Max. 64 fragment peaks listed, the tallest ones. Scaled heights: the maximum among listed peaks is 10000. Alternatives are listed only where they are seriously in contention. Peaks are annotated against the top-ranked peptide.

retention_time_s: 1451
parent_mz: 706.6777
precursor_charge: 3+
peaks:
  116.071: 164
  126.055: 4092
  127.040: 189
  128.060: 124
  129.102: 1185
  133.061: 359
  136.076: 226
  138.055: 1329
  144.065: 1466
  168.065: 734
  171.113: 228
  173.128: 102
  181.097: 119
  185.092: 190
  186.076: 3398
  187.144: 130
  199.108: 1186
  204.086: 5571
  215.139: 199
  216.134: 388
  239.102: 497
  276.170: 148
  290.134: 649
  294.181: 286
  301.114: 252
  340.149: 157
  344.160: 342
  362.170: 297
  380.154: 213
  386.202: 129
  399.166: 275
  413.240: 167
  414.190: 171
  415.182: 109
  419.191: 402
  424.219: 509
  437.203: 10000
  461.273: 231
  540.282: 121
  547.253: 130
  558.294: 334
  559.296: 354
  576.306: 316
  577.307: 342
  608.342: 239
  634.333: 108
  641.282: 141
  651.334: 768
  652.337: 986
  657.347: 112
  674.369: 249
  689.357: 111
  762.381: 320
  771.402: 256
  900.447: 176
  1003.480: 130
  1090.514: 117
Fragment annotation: y1 (133.061) | y4 (461.273) | y5 (608.342) | y6 (771.402) | y6^2 (386.202) | y7 (900.447) | b2 (216.134) | b7 (762.381) | b10 (1003.480) | b11 (1090.514) | b2-NH3 (199.108) | b5-NH3 (559.296) | imm. Y (136.076)
Suggested sequence: SKTMKADPSGSQEYFKTVN
P(correct): 0.90
Lower-ranked matches: none close
Mods: none; Elemental formula: C91H144N24O32S; Monoisotopic mass: 2117.0099 Da; Mass error: +0.6 ppm; Bond coverage: 9 of 18; Taxon: Diaphorina citri; Precursor neutral mass: 2117.011 Da; Residues whose order the peaks leave open: S1-K2, T3-D7, P8-G10, K16-V18

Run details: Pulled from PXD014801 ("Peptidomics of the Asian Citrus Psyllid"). The analysed material came from Diaphorina citri. Undigested sample; no protease applied. Which instrument? Orbitrap Fusion Lumos.